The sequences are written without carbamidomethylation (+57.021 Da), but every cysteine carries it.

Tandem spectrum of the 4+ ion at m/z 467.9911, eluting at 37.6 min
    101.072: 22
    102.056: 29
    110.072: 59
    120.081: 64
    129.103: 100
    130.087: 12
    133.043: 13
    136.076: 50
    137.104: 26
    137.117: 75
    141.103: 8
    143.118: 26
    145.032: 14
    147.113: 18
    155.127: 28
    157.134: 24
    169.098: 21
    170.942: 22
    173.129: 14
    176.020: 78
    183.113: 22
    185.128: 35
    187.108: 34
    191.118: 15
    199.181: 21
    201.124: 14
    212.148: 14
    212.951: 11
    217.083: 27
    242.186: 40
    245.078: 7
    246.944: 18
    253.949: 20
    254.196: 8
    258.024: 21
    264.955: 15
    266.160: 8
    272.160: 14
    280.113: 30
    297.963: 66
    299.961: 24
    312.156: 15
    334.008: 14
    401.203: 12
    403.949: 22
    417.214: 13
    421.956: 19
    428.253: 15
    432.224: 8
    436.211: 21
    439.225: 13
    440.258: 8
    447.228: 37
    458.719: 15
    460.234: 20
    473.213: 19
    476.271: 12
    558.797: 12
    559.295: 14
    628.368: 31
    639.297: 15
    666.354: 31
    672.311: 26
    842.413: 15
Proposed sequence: QVKEM(ox)NPALGIDCLHK
Estimated confidence: toss-up
Close rivals: none
Neutral mass: 1867.935 Da
Identified fragments:
147.113	y1
672.311	y5
842.413	y7
129.103	y1-H2O
130.087	y1-NH3
266.160	y2-H2O
101.072	a1
102.056	Imm-E
110.072	Imm-H
133.043	Imm-C(cam)

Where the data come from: Experimental condition: organism: Homo sapiens; hepatitis C virus; strain: Huh7.5; material: cell lysate streptavidin pull-down; extract: biotinylated proteins, streptavidin enrichment, in-gel trypsin digest. Peptides were produced with trypsin as the protease. Fragmentation by HCD; spectra measured on Q Exactive.